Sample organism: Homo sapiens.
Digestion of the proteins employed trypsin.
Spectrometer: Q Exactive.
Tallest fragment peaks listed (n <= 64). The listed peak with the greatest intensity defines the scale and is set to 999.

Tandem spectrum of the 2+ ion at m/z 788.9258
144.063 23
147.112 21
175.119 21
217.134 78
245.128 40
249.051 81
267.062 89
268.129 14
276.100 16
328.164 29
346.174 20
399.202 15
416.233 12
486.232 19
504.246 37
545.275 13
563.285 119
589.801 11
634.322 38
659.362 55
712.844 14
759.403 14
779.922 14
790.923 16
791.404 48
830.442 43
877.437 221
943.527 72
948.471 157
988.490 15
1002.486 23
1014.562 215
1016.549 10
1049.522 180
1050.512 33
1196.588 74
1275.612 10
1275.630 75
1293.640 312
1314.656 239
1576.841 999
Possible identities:
#1 MQK[Dimethyl]EITALAPSTMK: fairly confident, 85%
Formula: C68H121N17O21S2 | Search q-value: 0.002 | Observed mass: 1575.837 Da | Stretches of unproven order: M1-K3, I5-T6, P10-M13
Assigned peaks:
147.112	y1
563.285	y5
634.322	y6
416.233	b3
545.275	b4
759.403	b6
830.442	b7
943.527	b8
1014.562	b9
399.202	b3-17
779.922	precursor-18^2
1576.841	precursor